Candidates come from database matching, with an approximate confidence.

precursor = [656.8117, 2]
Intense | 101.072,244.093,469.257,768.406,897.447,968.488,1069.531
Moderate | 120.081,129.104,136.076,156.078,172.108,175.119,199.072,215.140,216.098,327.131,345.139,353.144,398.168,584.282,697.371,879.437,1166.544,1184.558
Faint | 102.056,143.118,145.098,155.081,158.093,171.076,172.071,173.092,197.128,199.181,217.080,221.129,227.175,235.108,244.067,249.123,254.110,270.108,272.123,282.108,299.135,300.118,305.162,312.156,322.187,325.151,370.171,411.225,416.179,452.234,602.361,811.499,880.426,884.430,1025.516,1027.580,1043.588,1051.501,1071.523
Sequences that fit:
1) [Carbamidomethyl]-ADTAEALDFFR (85%)
Modified residues: carbamidomethylation on the N-terminus | Mass error: -0.5 ppm | Explained intensity: 79% | Backbone bonds with an ion: 10 of 10 | Source protein: alcohol dehydrogenase (BJF96_g4110, A0A2J8CIU0) | Location: 304-314 | Order not fixed by the main ion series: none
What each peak is: 101.072 a(1) | 102.056 imm. E | 120.081 imm. F | 145.098 internal TA-CO | 155.081 internal TA-H2O | 158.093 y(1)-NH3 | 173.092 internal TA | 175.119 y(1) | 216.098 a(2) | 244.093 b(2) | 272.123 internal AEA | 305.162 y(2)-NH3 | 322.187 y(2) | 327.131 b(3)-H2O | 345.139 b(3) | 398.168 b(4)-H2O | 416.179 b(4) | 452.234 y(3)-NH3 | 469.257 y(3) | 584.282 y(4) | 697.371 y(5) | 768.406 y(6) | 879.437 y(7)-H2O | 880.426 y(7)-NH3 | 897.447 y(7) | 968.488 y(8) | 1069.531 y(9) | 1166.544 y(10)-H2O | 1184.558 y(10)

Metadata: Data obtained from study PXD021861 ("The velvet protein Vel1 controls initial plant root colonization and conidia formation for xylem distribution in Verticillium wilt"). Sample source (organism): Verticillium dahliae JR2. Recorded for this sample: strain: JR2; material: mycelium; medium: potato dextrose medium; time: 72 h growth; extract: GFP-Trap affinity pull-down. The protease used was trypsin. Source instrument: Q Exactive HF. Note that fragments of known charge are reported as if singly charged.